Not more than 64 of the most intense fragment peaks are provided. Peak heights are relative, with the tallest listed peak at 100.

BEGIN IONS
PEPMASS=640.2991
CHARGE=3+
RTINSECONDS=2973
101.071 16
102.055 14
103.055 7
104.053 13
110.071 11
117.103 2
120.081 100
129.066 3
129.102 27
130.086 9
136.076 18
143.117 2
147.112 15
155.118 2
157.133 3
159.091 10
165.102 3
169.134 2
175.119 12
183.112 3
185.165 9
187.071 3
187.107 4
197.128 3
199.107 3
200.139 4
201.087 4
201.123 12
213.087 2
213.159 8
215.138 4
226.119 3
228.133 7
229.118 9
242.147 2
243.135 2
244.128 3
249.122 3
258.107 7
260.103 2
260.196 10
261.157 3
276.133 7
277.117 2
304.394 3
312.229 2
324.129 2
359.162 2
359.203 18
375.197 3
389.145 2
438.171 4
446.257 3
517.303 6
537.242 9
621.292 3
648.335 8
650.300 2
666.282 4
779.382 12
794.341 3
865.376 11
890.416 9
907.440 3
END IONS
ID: N[+0.9840]AHNVEQAFQMMAGEIK, 98%
PTMs: deamidation on N1; Formula: C81H127N23O27S2; Theoretical neutral mass: 1917.8713 Da; Backbone bonds with an ion: 13 of 16; From protein: Ras-related protein Rab-1A (PCOR1329_LOCUS84119, A0ABN9YAM9); Observed mass: 1917.875 Da
Fragment annotation: [(147.112, "y1+"), (260.196, "y2+"), (446.257, "y4+"), (648.335, "y6+"), (779.382, "y7+"), (907.440, "y8+"), (187.071, "b2+"), (324.129, "b3+"), (438.171, "b4+"), (537.242, "b5+"), (666.282, "b6+"), (794.341, "b7+"), (865.376, "b8+"), (129.102, "y1-H2O+"), (130.086, "y1-NH3+"), (890.416, "y8-NH3+"), (129.066, "int AG"), (201.123, "int VE-CO"), (215.138, "int EI-CO"), (229.118, "int VE"), (243.135, "int EI"), (258.107, "int EQ"), (260.103, "int QM"), (276.133, "int FQ"), (389.145, "int MAGE"), (101.071, "immonium Q"), (102.055, "immonium E"), (104.053, "immonium M"), (110.071, "immonium H"), (120.081, "immonium F")]

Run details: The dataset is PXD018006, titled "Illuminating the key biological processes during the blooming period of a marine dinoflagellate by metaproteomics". The origin of the sample is Prorocentrum donghaiense. Conditions of this sample: material: cells (field phytoplankton); setting: coastal sea, dinoflagellate bloom area; extract: tryptic peptides, high-pH reversed-phase fraction. Protein digestion was performed with trypsin. Instrument used: Q Exactive HF. Fragmentation used: HCD.